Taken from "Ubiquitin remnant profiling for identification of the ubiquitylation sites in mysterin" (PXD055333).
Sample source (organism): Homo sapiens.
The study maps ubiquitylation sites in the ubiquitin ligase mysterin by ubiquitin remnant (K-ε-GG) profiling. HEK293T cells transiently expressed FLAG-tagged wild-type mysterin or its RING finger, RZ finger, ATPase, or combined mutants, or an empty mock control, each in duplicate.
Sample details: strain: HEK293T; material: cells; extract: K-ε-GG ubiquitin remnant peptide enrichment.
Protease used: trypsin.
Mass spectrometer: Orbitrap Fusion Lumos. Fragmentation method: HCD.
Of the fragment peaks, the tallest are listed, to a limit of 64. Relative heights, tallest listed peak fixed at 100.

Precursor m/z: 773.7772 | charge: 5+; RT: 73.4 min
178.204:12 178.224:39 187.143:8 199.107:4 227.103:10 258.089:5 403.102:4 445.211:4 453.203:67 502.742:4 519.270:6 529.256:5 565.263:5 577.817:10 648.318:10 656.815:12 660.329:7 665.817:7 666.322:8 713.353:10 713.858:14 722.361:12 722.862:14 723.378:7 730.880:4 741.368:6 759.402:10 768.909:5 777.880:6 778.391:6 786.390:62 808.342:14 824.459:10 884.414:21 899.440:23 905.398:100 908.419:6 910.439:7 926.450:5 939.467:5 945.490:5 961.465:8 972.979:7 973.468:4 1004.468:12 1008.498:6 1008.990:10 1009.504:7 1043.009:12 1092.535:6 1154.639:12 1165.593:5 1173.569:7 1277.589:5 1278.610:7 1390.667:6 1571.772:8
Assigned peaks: 199.11 is internal PE-CO | 227.10 is internal PE | 258.09 is internal PC(cam) | 445.21 is internal PEFA | 453.20 is y7²⁺ | 502.74 is y8²⁺ | 519.27 is y4 | 529.26 is b9²⁺ | 648.32 is y5 | 656.82 is b12-H2O²⁺ | 665.82 is b12²⁺ | 666.32 is b12²⁺ M+1 | 713.35 is b13-H2O²⁺ | 713.86 is b13-NH3²⁺ | 722.36 is b13²⁺ | 722.86 is b13²⁺ M+1 | 777.88 is b14-NH3²⁺ | 786.39 is b14²⁺ | 808.34 is y6 | 899.44 is b16²⁺ | 905.40 is y7 | 972.98 is b17²⁺ | 1004.47 is y8 | 1008.50 is b18²⁺ | 1043.01 is b19-H2O²⁺ | 1092.54 is b20-H2O²⁺ | 1173.57 is b22²⁺ | 1277.59 is y11 | 1571.77 is b14
Candidate sequences:
1. DVFHNHGIHATTIQPEFASVGSK(gg)SSVVPC(cam)ELAC(cam)R - strong
Modified residues: a diglycine remnant of ubiquitin on K23, carbamidomethylation on C29 and carbamidomethylation on C33 | Formula: C166H258N50O53S2 | Monoisotopic mass: 3863.8472 Da | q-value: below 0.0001 | Source protein: Proton-coupled zinc antiporter SLC30A1 (SLC30A1, Q9Y6M5) | Protein positions: 405-438 | Organism: Homo sapiens | Order taken from the database: D1-H9, A10-T12, P15-E16, S19-S22, S24-V26, L31-R34